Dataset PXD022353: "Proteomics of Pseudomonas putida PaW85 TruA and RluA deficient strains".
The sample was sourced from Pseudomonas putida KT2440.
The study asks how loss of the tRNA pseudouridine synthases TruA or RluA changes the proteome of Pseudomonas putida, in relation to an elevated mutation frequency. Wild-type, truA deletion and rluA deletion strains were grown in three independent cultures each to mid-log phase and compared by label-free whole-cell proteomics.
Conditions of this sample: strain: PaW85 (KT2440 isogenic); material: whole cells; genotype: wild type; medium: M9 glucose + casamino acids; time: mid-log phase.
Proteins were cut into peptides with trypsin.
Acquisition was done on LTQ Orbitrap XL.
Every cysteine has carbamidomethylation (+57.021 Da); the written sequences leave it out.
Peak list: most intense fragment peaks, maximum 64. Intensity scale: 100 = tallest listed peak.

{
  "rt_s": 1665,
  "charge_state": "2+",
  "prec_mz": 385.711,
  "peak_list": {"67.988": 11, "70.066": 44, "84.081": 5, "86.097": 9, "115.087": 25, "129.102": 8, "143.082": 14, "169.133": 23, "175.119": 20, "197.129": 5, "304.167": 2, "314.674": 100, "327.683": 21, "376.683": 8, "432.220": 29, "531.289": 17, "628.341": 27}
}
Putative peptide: AAPVQER [confident, 99%]
Formula: C32H55N11O11
Monoisotopic mass: 769.4083 Da
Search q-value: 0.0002
Protein: NADH-quinone oxidoreductase subunit G (nuoG, Q88FH2)
Protein positions: 824-830
Species: Pseudomonas putida
Precursor neutral mass: 769.407 Da
Order not shown by the fragments: Q5-E6
Assigned peaks: [(70.066, "immonium P"), (115.087, "a2"), (143.082, "b2"), (169.133, "internal PV-CO"), (175.119, "y1"), (197.129, "internal PV"), (314.674, "y5++"), (432.220, "y3"), (531.289, "y4"), (628.341, "y5")]